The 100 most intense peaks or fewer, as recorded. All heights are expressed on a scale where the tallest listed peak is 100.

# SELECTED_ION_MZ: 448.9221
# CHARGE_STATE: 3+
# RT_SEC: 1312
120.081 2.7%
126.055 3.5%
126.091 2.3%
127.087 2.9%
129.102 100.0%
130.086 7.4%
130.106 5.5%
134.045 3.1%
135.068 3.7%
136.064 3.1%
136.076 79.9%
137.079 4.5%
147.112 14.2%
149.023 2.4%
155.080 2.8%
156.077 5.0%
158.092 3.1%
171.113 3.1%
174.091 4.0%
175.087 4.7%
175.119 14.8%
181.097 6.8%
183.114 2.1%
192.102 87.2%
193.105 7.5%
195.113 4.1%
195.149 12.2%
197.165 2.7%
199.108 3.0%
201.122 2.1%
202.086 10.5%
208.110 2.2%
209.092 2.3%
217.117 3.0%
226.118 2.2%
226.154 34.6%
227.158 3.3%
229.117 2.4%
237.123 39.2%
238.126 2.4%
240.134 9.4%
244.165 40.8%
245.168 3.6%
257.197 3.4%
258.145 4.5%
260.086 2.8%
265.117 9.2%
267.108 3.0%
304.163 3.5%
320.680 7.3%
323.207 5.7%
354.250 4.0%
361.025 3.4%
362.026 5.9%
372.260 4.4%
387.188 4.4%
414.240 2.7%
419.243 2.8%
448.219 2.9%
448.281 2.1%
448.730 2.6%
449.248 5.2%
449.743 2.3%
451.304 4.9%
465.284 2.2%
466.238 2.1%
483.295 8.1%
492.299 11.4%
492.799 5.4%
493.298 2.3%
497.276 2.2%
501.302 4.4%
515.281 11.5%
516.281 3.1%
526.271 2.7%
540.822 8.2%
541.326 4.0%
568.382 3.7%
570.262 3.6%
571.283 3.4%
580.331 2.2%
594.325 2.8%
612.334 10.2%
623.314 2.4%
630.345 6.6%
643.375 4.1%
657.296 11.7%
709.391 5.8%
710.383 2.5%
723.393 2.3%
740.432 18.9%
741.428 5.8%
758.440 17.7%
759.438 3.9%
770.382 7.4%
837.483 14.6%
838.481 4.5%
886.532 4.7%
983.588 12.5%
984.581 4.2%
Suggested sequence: YTPPKKEEKPK (confidence 0.99)
PTMs: none; Chemical formula: C62H101N15O18; Monoisotopic mass: 1343.7449 Da; Precursor mass error: -0.3 ppm; Intensity explained: 58%; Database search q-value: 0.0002; Observed mass: 1343.744 Da
Marked peaks:
129.102	y1-H2O
136.076	Y immonium
244.165	y2
237.123	a2
226.154	y2-H2O
740.432	y6-H2O
758.440	y6
147.112	y1
983.588	y8
515.281	int(KKEE)
492.299	y8^2+
612.334	y5-H2O
265.117	b2
540.822	y9^2+
483.295	y4-H2O
130.086	y1-NH3
630.345	y5
709.391	int(PPKKEE)
323.207	int(PPK)
130.106	y1-H2O isotope
492.799	y8^2+ isotope
451.304	int(PPKK)
886.532	y7
137.079	Y immonium isotope
387.188	int(KEE)
501.302	y4
372.260	y3
354.250	y3-H2O
541.326	y9^2+ isotope
759.438	y6 isotope
245.168	y2 isotope
227.158	y2-H2O isotope
516.281	int(KKEE) isotope
238.126	a2 isotope
493.298	y8^2+ 2nd isotope

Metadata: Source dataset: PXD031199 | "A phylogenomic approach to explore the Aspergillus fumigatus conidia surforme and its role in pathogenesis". Recorded for this sample: material: conidial surface peptides (trypsin shaving); medium: potato dextrose agar. Digest: trypsin. The instrument was Q Exactive HF.